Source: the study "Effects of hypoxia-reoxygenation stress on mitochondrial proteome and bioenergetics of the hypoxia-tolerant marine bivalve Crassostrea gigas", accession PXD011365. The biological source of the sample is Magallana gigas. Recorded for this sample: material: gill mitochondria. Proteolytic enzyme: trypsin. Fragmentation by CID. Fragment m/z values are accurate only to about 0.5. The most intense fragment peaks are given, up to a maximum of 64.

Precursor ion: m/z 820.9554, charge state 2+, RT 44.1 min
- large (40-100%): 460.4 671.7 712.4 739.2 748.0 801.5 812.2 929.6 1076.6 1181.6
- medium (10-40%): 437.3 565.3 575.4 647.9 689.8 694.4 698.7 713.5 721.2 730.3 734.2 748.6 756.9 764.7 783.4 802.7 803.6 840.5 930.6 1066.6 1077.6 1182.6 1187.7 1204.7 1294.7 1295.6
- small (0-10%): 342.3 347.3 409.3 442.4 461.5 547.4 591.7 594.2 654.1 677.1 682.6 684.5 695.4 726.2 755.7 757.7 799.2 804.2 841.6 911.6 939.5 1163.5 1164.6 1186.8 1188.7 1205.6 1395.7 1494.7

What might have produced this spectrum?
#1 LSVHQFKPEDITVK (prob. 99%)

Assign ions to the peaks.
y7 at 801.5; precursor-18^2 at 812.2; y11^2 at 671.7; b10 at 1181.6; y9 at 1076.6; b6 at 712.4; b13^2 at 748.0; y4 at 460.4; y8 at 929.6; y7 M+1 at 802.7; y12^2 at 721.2; b10 M+1 at 1182.6; b5 at 565.3; b7 at 840.5; y10-17 at 1187.7; y9 M+1 at 1077.6; b11 at 1294.7; b6-18 at 694.4; y13^2 at 764.7; y10 at 1204.7; y8 M+1 at 930.6; y5 at 575.4; y7-18 at 783.4; b9 at 1066.6; b4 at 437.3; b11^2 at 647.9; b11 M+1 at 1295.6; b6 M+1 at 713.5; a6 at 684.5; y10-17 M+1 at 1188.7; y3 at 347.3; b12 at 1395.7; b5-18 at 547.4; b10-17 at 1164.6; y10 M+1 at 1205.6; b10-18 at 1163.5; b7 M+1 at 841.6; b13 at 1494.7; y8-18 at 911.6; y4 M+1 at 461.5; y4-18 at 442.4; a4 at 409.3

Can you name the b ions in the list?
b4, b5, b6, b7, b9, b10, b11, b12 and b13.

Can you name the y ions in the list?
y3, y4, y5, y7, y8, y9, y10, y11, y12 and y13.

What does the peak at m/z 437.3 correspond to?
The ion b4 accounts for m/z 437.3: the first 4 residues (LSVH), charge 1+.

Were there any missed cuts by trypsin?
Missed sites: 0.